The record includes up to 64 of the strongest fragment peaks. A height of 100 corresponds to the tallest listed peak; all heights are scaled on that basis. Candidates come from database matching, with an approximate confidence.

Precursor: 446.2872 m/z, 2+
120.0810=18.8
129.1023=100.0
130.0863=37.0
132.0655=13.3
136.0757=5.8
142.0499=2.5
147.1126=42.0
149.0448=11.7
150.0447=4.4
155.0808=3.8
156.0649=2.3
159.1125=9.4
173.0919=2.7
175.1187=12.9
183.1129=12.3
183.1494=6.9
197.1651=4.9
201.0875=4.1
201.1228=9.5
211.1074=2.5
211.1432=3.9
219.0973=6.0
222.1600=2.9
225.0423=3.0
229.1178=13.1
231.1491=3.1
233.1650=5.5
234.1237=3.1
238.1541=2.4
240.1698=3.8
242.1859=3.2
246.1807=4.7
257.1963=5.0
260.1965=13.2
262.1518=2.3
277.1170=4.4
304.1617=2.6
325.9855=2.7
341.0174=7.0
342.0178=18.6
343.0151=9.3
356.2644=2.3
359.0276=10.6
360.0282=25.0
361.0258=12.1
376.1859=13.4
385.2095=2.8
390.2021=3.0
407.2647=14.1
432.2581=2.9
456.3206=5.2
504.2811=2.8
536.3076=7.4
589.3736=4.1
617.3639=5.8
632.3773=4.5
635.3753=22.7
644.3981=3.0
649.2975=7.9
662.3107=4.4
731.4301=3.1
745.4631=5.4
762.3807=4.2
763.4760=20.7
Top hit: KKVEFLK (confidence 99%)
Modifications: none
Monoisotopic mass: 890.5589 Da
Mass error: +1.0 ppm
Share of listed intensity explained: 53%
Cleavages seen: 6 of 6
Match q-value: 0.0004
Residues whose order the peaks leave open: none
Fragment ions: 120.0810 -> immonium F | 129.1023 -> y1-H2O | 130.0863 -> y1-NH3 | 147.1126 -> y1 | 240.1698 -> b2-NH3 | 242.1859 -> y2-H2O | 257.1963 -> b2 | 260.1965 -> y2 | 356.2644 -> b3 | 376.1859 -> int VEF | 390.2021 -> int EFL | 407.2647 -> y3 | 504.2811 -> int KVEF | 536.3076 -> y4 | 617.3639 -> y5-H2O | 632.3773 -> b5 | 635.3753 -> y5 | 745.4631 -> b6 | 763.4760 -> y6

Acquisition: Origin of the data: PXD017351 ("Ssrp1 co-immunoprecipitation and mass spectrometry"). The sample analysed here came from Mus musculus. Enzyme: trypsin. Data were collected with HCD fragmentation on Q Exactive.